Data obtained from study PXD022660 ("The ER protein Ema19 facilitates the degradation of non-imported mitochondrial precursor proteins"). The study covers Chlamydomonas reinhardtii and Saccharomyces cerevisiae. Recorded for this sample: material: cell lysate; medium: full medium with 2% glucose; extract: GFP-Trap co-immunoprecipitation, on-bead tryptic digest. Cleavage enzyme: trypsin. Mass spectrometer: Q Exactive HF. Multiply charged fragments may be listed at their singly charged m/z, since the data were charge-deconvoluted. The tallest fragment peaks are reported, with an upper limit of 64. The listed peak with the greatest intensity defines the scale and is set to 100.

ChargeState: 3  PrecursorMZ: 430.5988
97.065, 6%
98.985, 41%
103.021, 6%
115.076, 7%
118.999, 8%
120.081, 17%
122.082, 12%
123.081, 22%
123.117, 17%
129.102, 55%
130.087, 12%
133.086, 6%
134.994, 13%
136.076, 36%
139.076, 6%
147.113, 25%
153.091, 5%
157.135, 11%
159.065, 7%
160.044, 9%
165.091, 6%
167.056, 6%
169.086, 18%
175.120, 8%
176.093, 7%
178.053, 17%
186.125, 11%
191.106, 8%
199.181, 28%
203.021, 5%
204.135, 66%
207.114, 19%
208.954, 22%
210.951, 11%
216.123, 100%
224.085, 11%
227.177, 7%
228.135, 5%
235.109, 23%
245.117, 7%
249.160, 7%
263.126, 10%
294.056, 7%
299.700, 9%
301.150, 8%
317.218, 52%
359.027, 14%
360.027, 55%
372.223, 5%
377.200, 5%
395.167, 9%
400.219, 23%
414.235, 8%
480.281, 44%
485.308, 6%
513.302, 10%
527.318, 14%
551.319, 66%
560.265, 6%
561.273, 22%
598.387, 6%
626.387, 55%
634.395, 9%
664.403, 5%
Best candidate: LLKGDVLAYLGK - confident
Formula: C61H104N14O16
Precursor mass error: -0.7 ppm
Intensity explained: 44%
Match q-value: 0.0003
Protein match: Pyruvate dehydrogenase complex protein X component, mitochondrial (PDX1, P16451)
Observed mass: 1288.775 Da
Assignments: 147.113 y1; 204.135 y2; 317.218 y3; 480.281 y4; 551.319 y5; 664.403 y6; 227.177 b2; 527.318 b5; 626.387 b6; 129.102 y1-H2O; 130.087 y1-NH3; 186.125 y2-H2O; 199.181 a2; 301.150 int(KGD); 400.219 int(KGDV); 414.235 int(LKGD); 136.076 immonium Y